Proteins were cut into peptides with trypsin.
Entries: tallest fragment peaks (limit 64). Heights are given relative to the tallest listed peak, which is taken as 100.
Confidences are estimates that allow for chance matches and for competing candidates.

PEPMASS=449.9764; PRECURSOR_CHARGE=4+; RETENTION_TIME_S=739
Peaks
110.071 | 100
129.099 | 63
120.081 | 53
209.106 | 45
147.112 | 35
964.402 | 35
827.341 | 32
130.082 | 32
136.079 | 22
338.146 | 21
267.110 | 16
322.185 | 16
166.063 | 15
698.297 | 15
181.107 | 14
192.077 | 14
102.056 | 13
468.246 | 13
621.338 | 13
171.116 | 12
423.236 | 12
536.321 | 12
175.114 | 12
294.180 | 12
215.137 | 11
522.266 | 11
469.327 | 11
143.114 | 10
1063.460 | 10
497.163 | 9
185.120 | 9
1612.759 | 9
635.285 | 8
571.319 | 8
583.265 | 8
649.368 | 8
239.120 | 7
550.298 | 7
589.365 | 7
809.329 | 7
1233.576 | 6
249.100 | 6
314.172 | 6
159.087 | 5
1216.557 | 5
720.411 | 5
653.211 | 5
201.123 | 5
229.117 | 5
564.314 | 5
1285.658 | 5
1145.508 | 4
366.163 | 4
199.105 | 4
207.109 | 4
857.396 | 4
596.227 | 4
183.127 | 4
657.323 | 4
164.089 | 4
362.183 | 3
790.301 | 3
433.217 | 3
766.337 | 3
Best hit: IAHEIAVVHEDDSSFK [firm, 99%]
Modified residues: none; Elemental formula: C79H121N21O27; Calculated mass: 1795.8741 Da; Mass error: +1.3 ppm; Intensity explained: 52%; Bonds covered: 11 of 15; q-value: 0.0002; Precursor neutral mass: 1795.876 Da
What each peak is: 110.071 -> imm. H, 120.081 -> imm. F, 147.112 -> y(1), 964.402 -> y(8), 827.341 -> y(7), 338.146 -> internal-AHE, 267.110 -> internal-HE, 322.185 -> b(3), 698.297 -> y(6), 102.056 -> imm. E, 468.246 -> y(4), 536.321 -> a(5), 294.180 -> y(2), 1063.460 -> y(9), 497.163 -> internal-HEDD, 1612.759 -> y(14), 583.265 -> y(5), 550.298 -> b(10)++, 809.329 -> y(7)-H2O, 1233.576 -> y(11), 249.100 -> internal-HE-H2O, 314.172 -> internal-EIA, 1216.557 -> y(11)-NH3, 564.314 -> b(5), 1145.508 -> y(10)-NH3, 433.217 -> b(4)-H2O